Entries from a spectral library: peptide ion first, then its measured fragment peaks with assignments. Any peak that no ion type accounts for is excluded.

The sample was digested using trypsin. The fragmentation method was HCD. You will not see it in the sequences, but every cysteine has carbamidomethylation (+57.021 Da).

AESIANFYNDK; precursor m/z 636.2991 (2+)
> 173.092=100 (a2)
> 201.087=88 (b2)
> 871.398=80 (y7)
> 173.129=56 (SI-CO internal)
> 270.109=48 (b3-H2O)
> 147.113=44 (y1)
> 288.119=37 (b3)
> 1071.520=35 (y9)
> 800.359=31 (y6)
> 201.123=31 (SI internal)
> 136.075=31 (immonium Y)
> 376.186=29 (y3)
> 539.247=24 (y4)
Confidence: very high

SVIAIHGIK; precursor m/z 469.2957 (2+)
> 159.113=100 (a2)
> 129.102=59 (y1-H2O)
> 638.398=41 (y6)
> 130.086=38 (y1-NH3)
> 110.071=37 (immonium H)
> 147.112=34 (y1)
> 751.480=34 (y7)
> 187.108=27 (b2)
> 454.277=20 (y4)
> 621.371=14 (b6)
> 260.197=14 (y2)
> 157.134=14 (IA-CO internal)
> 567.364=13 (y5)
> 317.219=11 (y3)
> 185.130=8 (IA internal)
> 308.173=7 (IHG internal)
> 143.118=7 (GI-CO internal)
> 379.208=6 (AIHG internal)
> 171.113=5 (GI internal)
> 322.187=5 (AIH internal)
> 376.243=5 (y7^2)
Confidence: very high

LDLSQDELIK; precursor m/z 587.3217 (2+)
> 342.202=100 (b3)
> 229.118=80 (b2)
> 147.112=26 (y1)
> 244.093=21 (QD internal)
> 129.102=20 (y1-H2O)
> 201.123=20 (a2)
> 832.443=16 (y7)
> 945.519=7 (y8)
> 243.134=7 (EL internal)
> 130.086=7 (y1-NH3)
> 1060.558=6 (y9)
> 460.168=3 (SQDE internal)
> 260.196=3 (y2)
> 373.279=3 (y3)
> 502.329=3 (y4)
> 745.408=3 (y6)
> 617.349=3 (y5)
Confidence: very high